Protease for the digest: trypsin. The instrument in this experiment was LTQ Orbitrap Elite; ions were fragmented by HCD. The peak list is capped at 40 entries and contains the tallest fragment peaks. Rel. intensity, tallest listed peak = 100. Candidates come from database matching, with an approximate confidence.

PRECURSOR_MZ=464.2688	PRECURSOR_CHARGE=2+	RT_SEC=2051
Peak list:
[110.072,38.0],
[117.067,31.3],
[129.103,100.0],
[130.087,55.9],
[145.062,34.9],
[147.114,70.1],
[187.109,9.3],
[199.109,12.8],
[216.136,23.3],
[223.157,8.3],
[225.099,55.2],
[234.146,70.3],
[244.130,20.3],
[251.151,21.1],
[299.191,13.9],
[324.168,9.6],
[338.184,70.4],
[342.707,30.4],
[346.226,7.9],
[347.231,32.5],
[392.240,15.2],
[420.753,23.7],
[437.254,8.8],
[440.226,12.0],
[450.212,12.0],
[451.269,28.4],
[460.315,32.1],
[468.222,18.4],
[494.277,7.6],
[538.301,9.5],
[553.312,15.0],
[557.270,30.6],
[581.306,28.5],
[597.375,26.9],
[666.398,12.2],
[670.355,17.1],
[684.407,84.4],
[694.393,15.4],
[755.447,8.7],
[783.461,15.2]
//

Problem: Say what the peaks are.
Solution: {"immonium H": 110.07, "a2": 117.07, "y1-H2O": 129.10, "y1-NH3": 130.09, "b2": 145.06, "y1": 147.11, "int. VS": 187.11, "a3": 216.14, "int. HL-CO": 223.16, "int. SH": 225.10, "y2": 234.15, "b3": 244.13, "int. HL": 251.15, "y5(2+)": 299.19, "int. VSH": 324.17, "int. SHL": 338.18, "y6(2+)": 342.71, "y3": 347.23, "y7(2+)": 392.24, "y8(2+)": 420.75, "int. VSHL": 437.25, "a5": 440.23, "b5-H2O": 450.21, "int. SHLL": 451.27, "y4": 460.32, "b5": 468.22, "a6": 553.31, "b6": 581.31, "y5": 597.38, "y6-H2O": 666.40, "y6": 684.41, "b7": 694.39}

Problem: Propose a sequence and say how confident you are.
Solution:
  SGVSHLLSK [0.99]

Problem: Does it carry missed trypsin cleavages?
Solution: Zero.